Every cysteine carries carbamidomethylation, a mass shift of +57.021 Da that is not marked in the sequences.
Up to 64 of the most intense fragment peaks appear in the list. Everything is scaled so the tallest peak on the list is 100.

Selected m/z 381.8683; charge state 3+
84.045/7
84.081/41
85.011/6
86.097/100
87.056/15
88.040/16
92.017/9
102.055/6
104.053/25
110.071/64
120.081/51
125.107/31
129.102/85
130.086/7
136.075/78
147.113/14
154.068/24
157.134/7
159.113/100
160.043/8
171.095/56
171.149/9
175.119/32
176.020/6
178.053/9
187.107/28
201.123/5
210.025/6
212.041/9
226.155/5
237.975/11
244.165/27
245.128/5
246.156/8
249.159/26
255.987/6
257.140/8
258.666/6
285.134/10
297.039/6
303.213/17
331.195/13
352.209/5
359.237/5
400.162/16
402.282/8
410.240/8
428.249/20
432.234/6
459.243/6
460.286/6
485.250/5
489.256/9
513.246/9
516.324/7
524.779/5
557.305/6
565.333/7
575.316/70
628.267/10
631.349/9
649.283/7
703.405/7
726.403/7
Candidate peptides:
1. HFDLN(deam)NVKR (highly likely)
Modifications: deamidation on N5; Elemental formula: C50H78N16O15; Precursor mass error: -0.2 ppm; Matched intensity: 34%; Observed mass: 1142.583 Da; Stretches of unproven order: H1-F2
Identified fragments:
175.119 → y1
303.213 → y2
402.282 → y3
516.324 → y4
258.666 → y4++
631.349 → y5
285.134 → b2
400.162 → b3
513.246 → b4
628.267 → b5
257.140 → a2
485.250 → a4
84.081 → imm. K-NH3
86.097 → imm. L/I
87.056 → imm. N
88.040 → imm. D
110.071 → imm. H
120.081 → imm. F

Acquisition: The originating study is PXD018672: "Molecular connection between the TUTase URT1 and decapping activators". This sample is of Arabidopsis thaliana origin. Enzyme used for proteolysis: trypsin.